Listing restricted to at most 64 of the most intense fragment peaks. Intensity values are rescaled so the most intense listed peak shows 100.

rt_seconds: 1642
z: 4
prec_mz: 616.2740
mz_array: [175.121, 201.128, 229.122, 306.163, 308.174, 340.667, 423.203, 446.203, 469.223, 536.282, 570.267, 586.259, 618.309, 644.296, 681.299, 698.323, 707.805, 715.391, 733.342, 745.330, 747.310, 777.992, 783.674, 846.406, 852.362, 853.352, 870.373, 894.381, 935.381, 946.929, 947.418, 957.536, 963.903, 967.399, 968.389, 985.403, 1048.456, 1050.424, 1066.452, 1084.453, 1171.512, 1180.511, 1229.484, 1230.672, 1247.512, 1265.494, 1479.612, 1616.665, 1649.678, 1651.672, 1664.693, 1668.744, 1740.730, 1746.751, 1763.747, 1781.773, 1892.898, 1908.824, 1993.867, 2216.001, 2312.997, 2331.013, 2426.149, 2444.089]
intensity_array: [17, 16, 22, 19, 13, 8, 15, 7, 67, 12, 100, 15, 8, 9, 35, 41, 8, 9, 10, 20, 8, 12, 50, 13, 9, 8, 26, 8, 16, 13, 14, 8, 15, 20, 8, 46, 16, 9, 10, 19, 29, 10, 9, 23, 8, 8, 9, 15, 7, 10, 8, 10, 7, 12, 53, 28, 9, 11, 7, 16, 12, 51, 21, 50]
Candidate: IDGLHYFSDDKSVDGDQTYMR, probability 99%
Modified residues: none; Chemical formula: C106H156N28O38S; Monoisotopic mass: 2461.0856 Da; Precursor mass error: -7.6 ppm; Explained intensity: 74%; Bonds covered: 16 of 20; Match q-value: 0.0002; Residues whose order the peaks leave open: G3-H5, S8-D9, D10-K11
Ions assigned:
175.121	y1
306.163	y2
469.223	y3
570.267	y4
698.323	y5
870.373	y7
985.403	y8
1084.453	y9
1171.512	y10
586.259	y10++
707.805	y12++
1616.665	y14
1763.747	y15
963.903	y16++
745.330	y19+++
783.674	y20+++
229.122	b2
536.282	b5
846.406	b7
1048.456	b9
1649.678	b15
1892.898	b17
946.929	b17++
1993.867	b18
681.299	y5-NH3
340.667	y5-H2O++
852.362	y7-H2O
853.352	y7-NH3
967.399	y8-H2O
968.389	y8-NH3
1066.452	y9-H2O
1908.824	y16-H2O
2216.001	y19-H2O
2331.013	y20-H2O
1746.751	b16-H2O
201.128	a2
308.174	GLH internal
423.203	DGLH internal
947.418	b17++ M+1

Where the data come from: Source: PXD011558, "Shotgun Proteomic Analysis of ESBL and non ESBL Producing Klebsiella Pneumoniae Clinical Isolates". Sample species: Klebsiella pneumoniae subsp. pneumoniae KP5-1. Proteins reduced with DTT, alkylated with iodoacetamide and digested overnight with trypsin at 37°C; analysed by shotgun LC-MS/MS on a TripleTOF 5600. Digestion was done with trypsin. Instrument of acquisition: TripleTOF 5600.